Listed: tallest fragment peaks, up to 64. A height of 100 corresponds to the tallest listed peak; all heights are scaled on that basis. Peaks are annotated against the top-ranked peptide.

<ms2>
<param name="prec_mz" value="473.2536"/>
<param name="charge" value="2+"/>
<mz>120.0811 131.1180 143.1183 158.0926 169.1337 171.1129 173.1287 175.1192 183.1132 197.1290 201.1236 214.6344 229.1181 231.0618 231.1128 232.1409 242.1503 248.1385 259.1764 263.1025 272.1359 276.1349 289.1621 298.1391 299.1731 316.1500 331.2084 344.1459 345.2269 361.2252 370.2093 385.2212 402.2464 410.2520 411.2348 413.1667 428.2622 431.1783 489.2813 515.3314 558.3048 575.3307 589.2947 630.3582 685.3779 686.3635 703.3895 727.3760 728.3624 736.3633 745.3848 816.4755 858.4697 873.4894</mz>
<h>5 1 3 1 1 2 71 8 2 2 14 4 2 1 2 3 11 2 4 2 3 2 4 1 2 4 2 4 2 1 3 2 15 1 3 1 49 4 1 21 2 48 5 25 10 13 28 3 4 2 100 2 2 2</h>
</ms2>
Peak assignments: y1-NH3 158.09 | a2 173.13 | y1 175.12 | b2-H2O 183.11 | b2 201.12 | internal LD 229.12 | internal DD 231.06 | y2-NH3 272.14 | y2 289.16 | b3-H2O 298.14 | b3 316.15 | internal LDD 344.15 | y3-NH3 385.22 | y3 402.25 | b4-H2O 413.17 | b4 431.18 | y4 515.33 | y5 630.36 | y6-H2O 727.38 | y6-NH3 728.36 | y6 745.38 | y7 858.47
Likeliest peptide: SLDDILNR, 0.99
Error: -0.1 ppm
Share of listed intensity explained: 57%
Stretches of unproven order: none

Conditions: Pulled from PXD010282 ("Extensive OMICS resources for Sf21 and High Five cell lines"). Species listed for the study: Spodoptera frugiperda and Trichoplusia ni. Conditions of this sample: strain: High Five; material: cells; extract: tryptic peptides, high pH reversed-phase prefractionated; method: MaxQuant Andromeda peak list, HCD FTMS. Enzyme: trypsin. Note that fragments of known charge are reported as if singly charged.